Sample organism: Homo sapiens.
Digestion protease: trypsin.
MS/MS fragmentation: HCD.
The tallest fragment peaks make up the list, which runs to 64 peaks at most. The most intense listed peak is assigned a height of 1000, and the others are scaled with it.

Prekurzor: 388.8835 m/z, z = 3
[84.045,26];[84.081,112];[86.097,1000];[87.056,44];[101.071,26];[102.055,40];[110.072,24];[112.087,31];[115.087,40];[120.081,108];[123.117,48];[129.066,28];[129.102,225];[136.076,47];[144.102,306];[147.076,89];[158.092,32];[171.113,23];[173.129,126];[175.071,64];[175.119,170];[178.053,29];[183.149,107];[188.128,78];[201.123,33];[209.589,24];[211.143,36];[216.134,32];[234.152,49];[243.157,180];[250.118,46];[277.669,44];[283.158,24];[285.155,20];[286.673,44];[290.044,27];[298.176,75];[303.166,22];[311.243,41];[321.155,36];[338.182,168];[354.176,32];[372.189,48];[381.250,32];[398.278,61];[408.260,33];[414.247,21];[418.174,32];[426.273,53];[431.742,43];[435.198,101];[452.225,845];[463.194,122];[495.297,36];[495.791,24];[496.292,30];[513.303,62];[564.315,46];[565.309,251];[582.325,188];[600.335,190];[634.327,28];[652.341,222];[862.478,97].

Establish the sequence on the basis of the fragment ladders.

In neutral form, the 3+ precursor at m/z 388.8835 has a mass of 1163.629 Da.

y series from the C-terminal end, starting value H2O + H+ (19.018):
y1 175.119: +156.101 = R
y2 338.182: +163.063 = Y
y3 452.225: +114.043 = N
y4 565.309: +113.084 = L/I
y5 652.341: +87.032 = S
y7 862.478: +210.137 = a gap (could be L/I + P, in either order)
From the final y ion to the full peptide (MH+): 302.16 = a gap of unknown composition

b series, read from the N-terminus, starting from a proton (1.007):
b2 175.071: +174.064 = possibly S + S
b3 303.166: +128.095 = K
b5 513.303: +210.137 = a gap (could be L/I + P, in either order)
b6 600.335: +87.032 = S

That gives {174.064}K{210.137}SLNYR; these steps do not settle the rest. Leu and Ile weigh the same, so both are written L.

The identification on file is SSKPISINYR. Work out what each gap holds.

SS accounts for the 174.064 gap (calc. 174.064).
PI accounts for the 210.137 gap (calc. 210.137).
The peptide's calculated mass is 1163.630 Da.

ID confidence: firm
Marked peaks:
175.119: y1
338.182: y2
452.225: y3
565.309: y4
283.158: y4++
652.341: y5
862.478: y7
431.742: y7++
495.791: y8++
175.071: b2
303.166: b3
513.303: b5
600.335: b6
158.092: y1-NH3
321.155: y2-NH3
435.198: y3-NH3
634.327: y5-H2O
285.155: b3-H2O
495.297: b5-H2O
582.325: b6-H2O
147.076: a2
173.129: int IS-CO
183.149: int PI-CO
201.123: int IS
211.143: int PI
216.134: int SK
298.176: int PIS
426.273: int SKPI
84.081: K-NH3 immonium
86.097: L/I immonium
87.056: N immonium
112.087: R-NH3 immonium
136.076: Y immonium
496.292: y8++ isotope